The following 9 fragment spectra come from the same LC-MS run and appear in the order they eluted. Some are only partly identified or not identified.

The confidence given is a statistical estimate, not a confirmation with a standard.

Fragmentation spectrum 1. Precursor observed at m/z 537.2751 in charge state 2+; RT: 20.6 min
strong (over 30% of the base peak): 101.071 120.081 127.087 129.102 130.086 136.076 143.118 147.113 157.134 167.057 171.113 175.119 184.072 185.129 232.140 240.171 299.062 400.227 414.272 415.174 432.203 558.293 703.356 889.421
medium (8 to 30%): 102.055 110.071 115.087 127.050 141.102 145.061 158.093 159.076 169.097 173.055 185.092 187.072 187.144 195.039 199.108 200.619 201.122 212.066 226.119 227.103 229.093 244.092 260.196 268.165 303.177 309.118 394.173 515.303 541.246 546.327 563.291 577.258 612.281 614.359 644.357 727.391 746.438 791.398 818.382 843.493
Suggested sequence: LAADGTIPC[+57.0215]R
P(correct): 0.90
Error: +2.0 ppm
Intensity explained: 22%
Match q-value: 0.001
Stretches of unproven order: L1-A2, G5-I7, P8-C9
Annotated peaks: y1 (175.12), a2 (157.13), y3 (432.20), b2 (185.13), y6 (703.36), y8 (889.42), y3-NH3 (415.17), y7 (818.38), y1-NH3 (158.09), int. ADG (244.09)

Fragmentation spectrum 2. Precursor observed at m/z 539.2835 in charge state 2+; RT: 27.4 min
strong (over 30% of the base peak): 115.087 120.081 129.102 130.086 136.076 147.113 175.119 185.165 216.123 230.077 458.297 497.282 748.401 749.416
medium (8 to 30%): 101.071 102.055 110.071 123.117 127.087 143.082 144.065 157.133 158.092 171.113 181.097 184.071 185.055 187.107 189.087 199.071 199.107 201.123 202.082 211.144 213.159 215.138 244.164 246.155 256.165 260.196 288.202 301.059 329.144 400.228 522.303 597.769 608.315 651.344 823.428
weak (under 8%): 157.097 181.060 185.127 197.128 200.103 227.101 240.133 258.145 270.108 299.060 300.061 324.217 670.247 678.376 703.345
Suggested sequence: NDVAGYPTIK
P(correct): 0.90
Error: +2.1 ppm
Intensity explained: 30%
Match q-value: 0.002
Stretches of unproven order: N1-D2, G5-Y6, P7-T8
Annotated peaks: imm. Y (136.08), y1-H2O (129.10), b2 (230.08), y7 (749.42), y4 (458.30), y1 (147.11), y1-NH3 (130.09), a2 (202.08), b3 (329.14), y2 (260.20), y6 (678.38)

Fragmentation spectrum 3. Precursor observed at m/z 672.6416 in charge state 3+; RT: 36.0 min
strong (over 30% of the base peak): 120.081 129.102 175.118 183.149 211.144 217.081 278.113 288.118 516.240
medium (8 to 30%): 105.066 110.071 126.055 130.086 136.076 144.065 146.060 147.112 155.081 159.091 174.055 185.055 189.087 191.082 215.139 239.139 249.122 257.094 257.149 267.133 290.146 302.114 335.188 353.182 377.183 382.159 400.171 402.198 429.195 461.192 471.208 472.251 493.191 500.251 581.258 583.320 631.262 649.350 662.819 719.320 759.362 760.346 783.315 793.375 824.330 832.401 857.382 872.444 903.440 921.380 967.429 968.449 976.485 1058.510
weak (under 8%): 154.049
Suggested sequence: unidentified

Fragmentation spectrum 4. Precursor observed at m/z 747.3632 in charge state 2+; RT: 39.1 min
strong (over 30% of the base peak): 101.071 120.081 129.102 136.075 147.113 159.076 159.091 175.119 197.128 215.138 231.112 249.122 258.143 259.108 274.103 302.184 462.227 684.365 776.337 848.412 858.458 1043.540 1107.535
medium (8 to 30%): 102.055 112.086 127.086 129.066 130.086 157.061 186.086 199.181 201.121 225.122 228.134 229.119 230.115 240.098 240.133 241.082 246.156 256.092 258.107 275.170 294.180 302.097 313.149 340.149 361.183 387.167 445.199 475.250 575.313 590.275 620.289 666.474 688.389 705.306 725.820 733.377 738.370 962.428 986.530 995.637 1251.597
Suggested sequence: TGDLGQSM[+15.9949]LLTGER
P(correct): 0.95
Error: -4.9 ppm
Intensity explained: 30%
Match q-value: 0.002
Stretches of unproven order: T1-G2, G5-M8, G12-E13
Annotated peaks: b3 (274.10), y1 (175.12), imm. Q (101.07), y10-CH4SO (1043.54), y4 (462.23), y10 (1107.54), b2 (159.08), y5 (575.31), y3 (361.18), y9-CH4SO (986.53), prec-H2O²⁺ (738.37), imm. E (102.06), y6 (688.39), b3-H2O (256.09), imm. R-NH3 (112.09), y4-NH3 (445.20)
Another precursor seems to contribute: EFQEWADDAEQK, 2+, precursor 748.32. Ions: y1 (147.11), y2 (275.17), y4 (475.25), y5 (590.28), y6 (705.31), y7 (776.34)

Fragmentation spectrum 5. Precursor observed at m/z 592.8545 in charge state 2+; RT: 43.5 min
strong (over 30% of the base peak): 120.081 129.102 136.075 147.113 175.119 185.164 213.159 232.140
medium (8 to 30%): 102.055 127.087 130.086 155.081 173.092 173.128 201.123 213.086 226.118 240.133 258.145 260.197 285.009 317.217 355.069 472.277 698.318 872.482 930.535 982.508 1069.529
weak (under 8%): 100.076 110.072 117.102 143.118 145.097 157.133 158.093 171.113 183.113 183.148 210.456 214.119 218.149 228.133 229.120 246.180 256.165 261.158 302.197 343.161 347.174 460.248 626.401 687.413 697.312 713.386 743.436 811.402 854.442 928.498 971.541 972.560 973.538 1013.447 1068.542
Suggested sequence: [+42.0106]-VLSGVKVIDGR
P(correct): 0.80
Close rivals: VLVENVNVAVK selected as M+1, 0.15
More than one peptide fits the precursor and some of the fragments.
Annotated peaks (top candidate): y1 (175.12), y2 (232.14), y9 (930.54), y1-NH3 (158.09), y4 (460.25), y6 (687.41)

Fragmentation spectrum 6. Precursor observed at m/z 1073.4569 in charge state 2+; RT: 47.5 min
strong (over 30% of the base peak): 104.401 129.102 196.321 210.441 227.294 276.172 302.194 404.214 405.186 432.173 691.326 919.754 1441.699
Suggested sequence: AASSDFAATC[+57.0215]EAC[+57.0215]IASEDAAK
P(correct): 0.60
Close rivals: something unlisted, 0.40
Annotated peaks: y7 (691.33), y1-H2O (129.10), y4 (404.21), b5 (432.17)

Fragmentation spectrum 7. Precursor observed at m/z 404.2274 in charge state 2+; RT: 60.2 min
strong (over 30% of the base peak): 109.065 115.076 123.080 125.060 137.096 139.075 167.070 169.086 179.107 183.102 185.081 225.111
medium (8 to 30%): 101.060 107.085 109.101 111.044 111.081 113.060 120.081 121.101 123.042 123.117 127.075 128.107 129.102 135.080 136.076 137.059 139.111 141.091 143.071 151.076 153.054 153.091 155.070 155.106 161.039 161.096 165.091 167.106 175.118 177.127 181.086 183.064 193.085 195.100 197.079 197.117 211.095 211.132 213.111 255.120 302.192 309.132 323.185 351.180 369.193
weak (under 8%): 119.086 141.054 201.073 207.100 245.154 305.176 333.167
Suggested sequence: not identified

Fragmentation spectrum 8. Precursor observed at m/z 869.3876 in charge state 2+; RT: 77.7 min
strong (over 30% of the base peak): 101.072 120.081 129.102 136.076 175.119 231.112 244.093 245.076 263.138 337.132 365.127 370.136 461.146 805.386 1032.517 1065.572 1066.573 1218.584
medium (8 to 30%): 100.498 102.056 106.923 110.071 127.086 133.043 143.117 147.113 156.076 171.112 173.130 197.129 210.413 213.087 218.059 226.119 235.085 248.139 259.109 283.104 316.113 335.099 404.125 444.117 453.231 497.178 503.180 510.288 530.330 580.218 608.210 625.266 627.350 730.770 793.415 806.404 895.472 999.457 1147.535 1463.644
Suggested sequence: QFDEADNIC[+57.0215]DELLR
P(correct): 0.90
Error: -4.0 ppm
Intensity explained: 31%
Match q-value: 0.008
Stretches of unproven order: Q1-E4, N7-I8, C9-D10, E11-L13
Annotated peaks: imm. F (120.08), y1 (175.12), y6 (805.39), y8 (1032.52), a1 (101.07), y10 (1218.58), y4 (530.33), y9 (1147.54), b2-NH3 (259.11), a2 (248.14), y5-H2O (627.35), imm. C(cam) (133.04), int. DEA (316.11), b4-NH3 (503.18), imm. E (102.06)

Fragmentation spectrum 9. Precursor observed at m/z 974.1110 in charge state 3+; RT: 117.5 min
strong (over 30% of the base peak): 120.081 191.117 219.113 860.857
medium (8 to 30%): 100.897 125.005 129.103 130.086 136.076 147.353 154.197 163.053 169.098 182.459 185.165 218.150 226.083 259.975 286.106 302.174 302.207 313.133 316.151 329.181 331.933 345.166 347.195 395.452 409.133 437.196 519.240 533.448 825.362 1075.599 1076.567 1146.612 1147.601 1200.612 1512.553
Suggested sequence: unidentified

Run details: The sample was obtained from Phaeodactylum tricornutum. Sample conditions: strain: Pt1 CCMP2561; material: cells; time: 7 days. Cleavage enzyme: trypsin. Peptides were fragmented with HCD and the spectra were recorded on Q Exactive HF.